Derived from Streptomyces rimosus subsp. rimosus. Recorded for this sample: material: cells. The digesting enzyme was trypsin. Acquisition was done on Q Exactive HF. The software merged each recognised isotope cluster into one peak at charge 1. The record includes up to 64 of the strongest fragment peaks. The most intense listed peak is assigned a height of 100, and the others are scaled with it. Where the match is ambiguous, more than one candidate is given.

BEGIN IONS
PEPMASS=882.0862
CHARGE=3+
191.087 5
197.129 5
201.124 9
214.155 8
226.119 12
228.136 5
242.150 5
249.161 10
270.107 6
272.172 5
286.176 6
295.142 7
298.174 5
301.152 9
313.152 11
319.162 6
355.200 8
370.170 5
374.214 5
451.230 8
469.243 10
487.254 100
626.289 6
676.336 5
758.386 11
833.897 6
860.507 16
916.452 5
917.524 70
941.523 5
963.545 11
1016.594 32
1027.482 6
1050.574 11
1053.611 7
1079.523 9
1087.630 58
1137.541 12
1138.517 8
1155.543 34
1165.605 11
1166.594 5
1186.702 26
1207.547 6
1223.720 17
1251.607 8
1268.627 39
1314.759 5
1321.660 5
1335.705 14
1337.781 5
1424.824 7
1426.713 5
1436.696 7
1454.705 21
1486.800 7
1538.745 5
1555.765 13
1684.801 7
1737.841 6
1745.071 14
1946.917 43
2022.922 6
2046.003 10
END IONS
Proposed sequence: QIQADRAEQDLWTEATDSVPAGSGV - fairly high
PTMs: none
Calculated monoisotopic mass: 2643.2413 Da
Precursor error: -1.7 ppm
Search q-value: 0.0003
Stretches of unproven order: Q1-I2, Q3-D10, A15-V19, P20-A21, G22-V25
Peaks accounted for: 487.254 = y6, 1268.627 = b11, 1155.543 = b10, 1454.705 = b12, 1555.765 = b13, 1137.541 = b10-H2O, 226.119 = PAG internal, 313.152 = PAGS internal, 469.243 = y6-H2O, 301.152 = y4-H2O, 355.200 = SVPA internal, 1138.517 = b10-NH3, 1251.607 = b11-NH3, 214.155 = a2, 1436.696 = b12-H2O, 1684.801 = b14, 833.897 = b14-H2O 2+, 1737.841 = b15-H2O, 319.162 = y4, 370.170 = PAGSG internal, 242.150 = b2, 1426.713 = a12